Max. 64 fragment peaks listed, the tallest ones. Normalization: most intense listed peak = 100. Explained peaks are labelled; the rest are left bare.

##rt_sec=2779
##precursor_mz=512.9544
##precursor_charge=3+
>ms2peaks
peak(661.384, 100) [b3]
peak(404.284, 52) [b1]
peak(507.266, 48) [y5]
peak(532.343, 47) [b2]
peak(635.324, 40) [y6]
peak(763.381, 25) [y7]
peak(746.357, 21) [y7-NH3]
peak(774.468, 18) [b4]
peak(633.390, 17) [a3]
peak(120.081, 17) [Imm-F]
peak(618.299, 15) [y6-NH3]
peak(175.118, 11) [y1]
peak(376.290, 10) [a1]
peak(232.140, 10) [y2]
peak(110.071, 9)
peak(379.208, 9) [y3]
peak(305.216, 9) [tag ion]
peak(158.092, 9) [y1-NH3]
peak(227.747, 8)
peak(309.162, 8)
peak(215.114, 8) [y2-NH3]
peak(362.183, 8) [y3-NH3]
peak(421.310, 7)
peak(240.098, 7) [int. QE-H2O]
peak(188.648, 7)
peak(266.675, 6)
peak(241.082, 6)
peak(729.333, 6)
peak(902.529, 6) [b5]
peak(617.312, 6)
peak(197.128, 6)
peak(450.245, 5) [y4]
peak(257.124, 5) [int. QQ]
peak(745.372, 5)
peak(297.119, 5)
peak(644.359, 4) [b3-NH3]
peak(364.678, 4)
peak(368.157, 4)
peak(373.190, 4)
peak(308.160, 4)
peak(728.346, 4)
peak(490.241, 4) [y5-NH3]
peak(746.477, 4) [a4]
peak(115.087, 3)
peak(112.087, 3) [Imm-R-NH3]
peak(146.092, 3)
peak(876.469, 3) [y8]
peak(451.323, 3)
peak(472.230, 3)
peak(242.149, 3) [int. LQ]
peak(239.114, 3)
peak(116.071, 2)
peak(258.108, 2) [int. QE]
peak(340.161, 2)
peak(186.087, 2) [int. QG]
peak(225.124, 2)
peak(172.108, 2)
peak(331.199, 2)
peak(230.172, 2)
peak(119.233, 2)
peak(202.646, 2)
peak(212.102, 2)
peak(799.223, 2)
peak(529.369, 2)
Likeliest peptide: (+304.21)-VQELQQGAFGR
Conf.: high, 99%
Could also be: none
PTMs: a TMTpro tag on the N-terminus; Molecular formula: C61[13C]7H110N18[15N]2O20; Explained intensity: 80%; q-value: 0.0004; Source protein: ATP-dependent RNA helicase DDX54 (DDX54, Q8TDD1); Location: 858-868; Species: Homo sapiens; Measured neutral mass: 1535.841 Da

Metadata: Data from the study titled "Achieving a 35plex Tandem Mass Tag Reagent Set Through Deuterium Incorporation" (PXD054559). The sample is from Homo sapiens. Enzyme used for proteolysis: trypsin. Fragmentation: HCD.